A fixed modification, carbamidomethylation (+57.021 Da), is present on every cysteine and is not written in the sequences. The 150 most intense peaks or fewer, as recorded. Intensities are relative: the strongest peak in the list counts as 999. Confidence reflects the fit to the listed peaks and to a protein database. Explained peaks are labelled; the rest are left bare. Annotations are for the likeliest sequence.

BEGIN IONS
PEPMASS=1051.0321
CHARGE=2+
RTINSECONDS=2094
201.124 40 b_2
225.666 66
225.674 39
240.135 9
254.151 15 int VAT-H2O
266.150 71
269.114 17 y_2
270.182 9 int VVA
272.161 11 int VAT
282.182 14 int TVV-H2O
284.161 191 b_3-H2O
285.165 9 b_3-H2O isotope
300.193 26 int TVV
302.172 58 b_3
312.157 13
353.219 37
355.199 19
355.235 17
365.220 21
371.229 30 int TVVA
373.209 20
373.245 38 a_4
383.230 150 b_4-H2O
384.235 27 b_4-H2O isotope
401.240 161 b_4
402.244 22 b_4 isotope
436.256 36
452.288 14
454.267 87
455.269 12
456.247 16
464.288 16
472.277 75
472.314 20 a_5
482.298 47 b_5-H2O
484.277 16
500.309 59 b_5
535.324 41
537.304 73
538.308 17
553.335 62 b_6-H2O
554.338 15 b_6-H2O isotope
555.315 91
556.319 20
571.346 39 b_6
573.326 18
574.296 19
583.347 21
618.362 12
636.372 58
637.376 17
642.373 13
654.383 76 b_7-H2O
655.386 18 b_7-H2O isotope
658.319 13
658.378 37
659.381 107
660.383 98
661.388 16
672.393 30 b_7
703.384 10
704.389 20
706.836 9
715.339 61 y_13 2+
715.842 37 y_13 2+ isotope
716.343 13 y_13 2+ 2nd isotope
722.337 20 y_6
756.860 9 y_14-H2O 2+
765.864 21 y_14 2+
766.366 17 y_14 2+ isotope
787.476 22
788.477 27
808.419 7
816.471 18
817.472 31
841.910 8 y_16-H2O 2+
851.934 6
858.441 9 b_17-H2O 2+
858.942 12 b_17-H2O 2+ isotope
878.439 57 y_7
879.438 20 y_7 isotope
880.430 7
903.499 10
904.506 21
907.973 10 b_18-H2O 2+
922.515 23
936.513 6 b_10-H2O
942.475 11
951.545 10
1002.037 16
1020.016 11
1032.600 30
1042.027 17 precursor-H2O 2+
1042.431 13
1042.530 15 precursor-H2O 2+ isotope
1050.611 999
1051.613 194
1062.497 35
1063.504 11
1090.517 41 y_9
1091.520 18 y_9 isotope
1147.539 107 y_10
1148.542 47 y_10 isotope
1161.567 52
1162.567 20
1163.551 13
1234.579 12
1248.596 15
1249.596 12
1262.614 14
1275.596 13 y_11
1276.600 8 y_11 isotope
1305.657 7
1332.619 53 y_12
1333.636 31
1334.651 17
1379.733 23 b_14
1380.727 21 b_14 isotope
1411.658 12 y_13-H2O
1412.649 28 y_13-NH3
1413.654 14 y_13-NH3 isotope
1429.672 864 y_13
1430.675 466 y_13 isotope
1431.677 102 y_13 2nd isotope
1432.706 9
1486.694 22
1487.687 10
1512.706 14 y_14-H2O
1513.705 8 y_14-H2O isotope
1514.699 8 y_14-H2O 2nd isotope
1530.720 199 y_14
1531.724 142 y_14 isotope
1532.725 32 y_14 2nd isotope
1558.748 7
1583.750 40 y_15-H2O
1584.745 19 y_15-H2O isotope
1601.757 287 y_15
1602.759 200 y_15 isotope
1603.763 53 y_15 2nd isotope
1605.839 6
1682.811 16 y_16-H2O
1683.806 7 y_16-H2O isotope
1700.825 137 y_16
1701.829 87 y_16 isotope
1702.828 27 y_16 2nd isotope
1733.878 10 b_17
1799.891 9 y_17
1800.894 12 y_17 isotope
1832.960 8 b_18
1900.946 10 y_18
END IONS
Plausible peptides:
- VTTVVATPGQGPDRPQEVSY, probability 0.99
Theoretical neutral mass: 2100.0487 Da; Mass error: +0.4 ppm; Protein: Glycogen synthase kinase-3 beta (GSK3B, P49841); Residues: 37-56; Protein's organism: Homo sapiens; Measured neutral mass: 2100.050 Da; Cleavage: one end was not made by the enzyme

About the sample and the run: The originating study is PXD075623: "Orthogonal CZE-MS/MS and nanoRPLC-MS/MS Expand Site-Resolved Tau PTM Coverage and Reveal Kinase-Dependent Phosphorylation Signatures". Taxon: Homo sapiens. Recorded for this sample: material: recombinant tau protein; treatment: GSK3β in vitro phosphorylation; tau isoform: 0N3R. The sample was digested using trypsin. Which instrument and fragmentation? Orbitrap Exploris 480 and HCD.